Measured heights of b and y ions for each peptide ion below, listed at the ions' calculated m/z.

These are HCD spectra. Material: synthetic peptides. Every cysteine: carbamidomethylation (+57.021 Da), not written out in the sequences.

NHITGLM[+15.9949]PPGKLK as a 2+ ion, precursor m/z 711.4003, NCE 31
147.113(11) (y1)
252.109(100) (b2)
260.197(4) (y2)
365.193(49) (b3)
466.241(13) (b4)
636.346(9) (b6)
638.348(3) (b12^2+)
639.419(46) (y6)
654.379(10) (y12^2+)
783.382(17) (b7)
786.454(7) (y7)
956.560(17) (y9)
1057.607(49) (y10)
1162.604(3) (b11)
1170.692(25) (y11)

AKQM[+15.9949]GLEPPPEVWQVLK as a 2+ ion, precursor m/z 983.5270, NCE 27
147.113(3) (y1)
200.139(3) (b2)
260.197(5) (y2)
328.198(5) (b3)
359.265(4) (y3)
475.233(3) (b4)
487.324(3) (y4)
532.255(1) (b5)
596.840(3) (y10^2+)
645.339(11) (b6)
647.329(1) (b12^2+)
673.403(5) (y5)
740.369(1) (b13^2+)
772.472(1) (y6)
774.381(60) (b7)
804.398(5) (b14^2+)
853.932(9) (b15^2+)
871.434(4) (b8)
883.961(5) (y15^2+)
910.474(4) (b16^2+)
998.567(4) (y8)
1095.620(7) (y9)
1192.672(100) (y10)
1293.651(3) (b12)
1321.715(12) (y11)
1434.799(1) (y12)
1491.821(3) (y13)

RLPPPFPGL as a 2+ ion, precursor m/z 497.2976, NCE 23
132.102(3) (y1)
232.653(2) (b4^2+)
270.192(5) (b2)
281.179(5) (b5^2+)
286.176(77) (y3)
354.713(1) (b6^2+)
367.245(2) (b3)
403.240(2) (b7^2+)
431.750(4) (b8^2+)
530.297(1) (y5)
627.350(2) (y6)
708.419(100) (b6)
724.403(4) (y7)
862.493(3) (b8)

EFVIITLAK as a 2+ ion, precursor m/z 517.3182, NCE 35
147.113(41) (y1)
218.150(27) (y2)
277.118(37) (b2)
331.234(17) (y3)
376.187(9) (b3)
432.282(68) (y4)
545.366(100) (y5)
658.450(96) (y6)
757.518(47) (y7)

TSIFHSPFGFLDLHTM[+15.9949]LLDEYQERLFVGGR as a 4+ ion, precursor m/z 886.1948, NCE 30
175.119(18) (y1)
189.087(11) (b2)
302.171(17) (b3)
402.746(10) (y7^2+)
449.239(18) (b4)
561.274(7) (b10^2+)
586.298(45) (b5)
612.828(34) (y10^2+)
648.383(8) (y6)
673.330(69) (b6)
675.330(16) (b12^2+)
677.349(66) (y11^2+)
694.014(40) (y17^3+)
731.709(81) (y18^3+)
734.863(11) (y12^2+)
770.383(20) (b7)
791.405(29) (y13^2+)
800.401(22) (b14^2+)
847.947(29) (y14^2+)
921.464(31) (y15^2+)
924.799(13) (y23^3+)
957.150(100) (y24^3+)
971.988(51) (y16^2+)
974.473(13) (b9)
986.160(72) (y25^3+)
1031.847(24) (y26^3+)
1040.518(34) (y17^2+)
1154.573(20) (y19^2+)
1349.652(41) (b12)
1462.737(13) (b13)